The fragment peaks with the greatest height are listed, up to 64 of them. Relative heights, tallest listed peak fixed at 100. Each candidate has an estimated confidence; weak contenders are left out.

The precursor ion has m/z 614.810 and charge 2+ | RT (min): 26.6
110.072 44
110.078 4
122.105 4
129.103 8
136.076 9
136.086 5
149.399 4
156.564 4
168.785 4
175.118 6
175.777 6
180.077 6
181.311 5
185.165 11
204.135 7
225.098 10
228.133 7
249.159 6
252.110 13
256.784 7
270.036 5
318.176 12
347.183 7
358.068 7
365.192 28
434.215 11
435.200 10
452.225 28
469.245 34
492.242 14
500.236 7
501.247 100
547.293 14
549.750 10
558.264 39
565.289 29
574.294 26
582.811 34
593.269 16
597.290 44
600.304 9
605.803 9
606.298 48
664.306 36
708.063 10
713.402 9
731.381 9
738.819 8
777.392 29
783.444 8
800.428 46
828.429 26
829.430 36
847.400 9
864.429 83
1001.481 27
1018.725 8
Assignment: INHSIAM(ox)QNGK
Conf.: 99%
Alternatives: none found
Mods: oxidation on M7
Molecular formula: C50H85N17O17S
Theoretical neutral mass: 1227.6030 Da
Intensity explained: 70%
Bonds covered: 8 of 10
Protein's organism: Homo sapiens
Residues the ladder does not order: M7-Q8, G10-K11
Fragment assignments:
m/z 501.247: y9^2+
m/z 864.429: y8
m/z 606.298: precursor-NH3^2+
m/z 800.428: y8-CH4SO
m/z 110.072: Imm-H
m/z 558.264: y10^2+
m/z 664.306: y6
m/z 469.245: y9-CH4SO^2+
m/z 582.811: precursor-CH4SO^2+
m/z 777.392: y7
m/z 365.192: b3
m/z 452.225: b4
m/z 1001.481: y9
m/z 593.269: y5
m/z 492.242: y9-H2O^2+
m/z 547.293: b5-H2O
m/z 252.110: NH internal
m/z 318.176: y3
m/z 434.215: b4-H2O
m/z 225.098: HS internal
m/z 435.200: b4-NH3
m/z 549.750: y10-NH3^2+
m/z 600.304: y6-CH4SO
m/z 847.400: y8-NH3
m/z 605.803: precursor-H2O^2+
m/z 129.103: y1-H2O
m/z 347.183: b3-H2O
m/z 204.135: y2
m/z 228.133: b2

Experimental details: In terms of species, the sample is from Homo sapiens. Ion dissociation was performed by HCD.